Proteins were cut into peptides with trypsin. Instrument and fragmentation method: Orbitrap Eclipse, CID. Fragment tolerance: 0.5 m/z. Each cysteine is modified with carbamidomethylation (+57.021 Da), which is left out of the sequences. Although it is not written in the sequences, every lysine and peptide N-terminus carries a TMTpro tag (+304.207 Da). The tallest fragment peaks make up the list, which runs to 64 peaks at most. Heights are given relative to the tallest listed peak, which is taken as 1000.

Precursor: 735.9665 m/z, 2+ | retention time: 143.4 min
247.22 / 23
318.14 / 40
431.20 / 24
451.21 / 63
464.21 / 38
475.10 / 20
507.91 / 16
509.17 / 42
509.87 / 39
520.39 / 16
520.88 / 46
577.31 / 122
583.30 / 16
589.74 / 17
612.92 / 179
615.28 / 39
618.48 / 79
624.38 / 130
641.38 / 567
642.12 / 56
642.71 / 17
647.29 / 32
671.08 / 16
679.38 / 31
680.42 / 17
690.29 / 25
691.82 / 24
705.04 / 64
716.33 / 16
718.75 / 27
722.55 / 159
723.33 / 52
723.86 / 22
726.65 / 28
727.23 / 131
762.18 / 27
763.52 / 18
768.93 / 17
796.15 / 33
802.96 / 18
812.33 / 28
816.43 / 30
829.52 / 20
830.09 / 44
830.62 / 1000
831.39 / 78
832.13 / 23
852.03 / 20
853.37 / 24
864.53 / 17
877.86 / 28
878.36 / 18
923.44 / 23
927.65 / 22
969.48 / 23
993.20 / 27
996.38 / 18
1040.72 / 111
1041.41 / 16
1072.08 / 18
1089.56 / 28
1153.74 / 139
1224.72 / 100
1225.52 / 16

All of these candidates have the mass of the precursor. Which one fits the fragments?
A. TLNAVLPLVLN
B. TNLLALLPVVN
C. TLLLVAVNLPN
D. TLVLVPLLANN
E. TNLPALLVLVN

D

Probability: 99%
Identified fragments: 247.22 y2, 318.14 y3, 431.20 y4, 641.38 y6, 618.48 b3, 830.62 b5, 927.65 b6, 1040.72 b7, 1153.74 b8, 1224.72 b9, 624.38 y6-17, 722.55 y7-18, 727.23 p-18^2+, 1225.52 b9 M+1